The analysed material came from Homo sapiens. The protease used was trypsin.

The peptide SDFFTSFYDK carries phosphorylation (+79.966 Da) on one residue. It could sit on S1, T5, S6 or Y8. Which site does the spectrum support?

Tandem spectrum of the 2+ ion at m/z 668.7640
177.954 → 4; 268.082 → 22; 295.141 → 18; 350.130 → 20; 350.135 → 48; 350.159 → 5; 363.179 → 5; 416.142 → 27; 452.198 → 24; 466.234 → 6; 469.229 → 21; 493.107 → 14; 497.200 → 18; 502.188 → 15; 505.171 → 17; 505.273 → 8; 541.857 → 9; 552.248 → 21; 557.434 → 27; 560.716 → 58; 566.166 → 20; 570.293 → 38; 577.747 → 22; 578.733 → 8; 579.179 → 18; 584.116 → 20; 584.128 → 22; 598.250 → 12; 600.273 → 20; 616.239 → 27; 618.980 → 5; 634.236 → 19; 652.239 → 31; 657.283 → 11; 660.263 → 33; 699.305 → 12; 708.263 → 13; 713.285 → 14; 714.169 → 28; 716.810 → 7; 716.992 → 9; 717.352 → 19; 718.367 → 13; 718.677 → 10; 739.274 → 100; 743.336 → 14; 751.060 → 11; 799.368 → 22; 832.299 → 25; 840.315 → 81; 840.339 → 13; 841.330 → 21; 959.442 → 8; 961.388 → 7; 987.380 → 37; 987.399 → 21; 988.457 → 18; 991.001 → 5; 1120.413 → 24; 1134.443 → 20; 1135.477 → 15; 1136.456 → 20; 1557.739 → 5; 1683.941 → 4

The site of modification is Y8; the peptide is SDFFTSFY(ph)DK. y3 at 505.171 and y4 at 652.239: consistent with Y8, not with S6. For y3 at 505.171, y4 at 652.239 and y5 at 739.274, Y8 gives a match and placement on T5 gives none. A modification at Y8 accounts for b3 at 350.135, y5 at 739.274 and y6 at 840.315, whereas one at S1 does not.

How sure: 99%
Annotated peaks: y3 (505.171), y4 (652.239), y5 (739.274), y6 (840.315), y7 (987.380), y8 (1134.443), b3 (350.135), b4 (497.200), b5 (598.250), y4-H2O (634.236), y9-H2O²⁺ (616.239)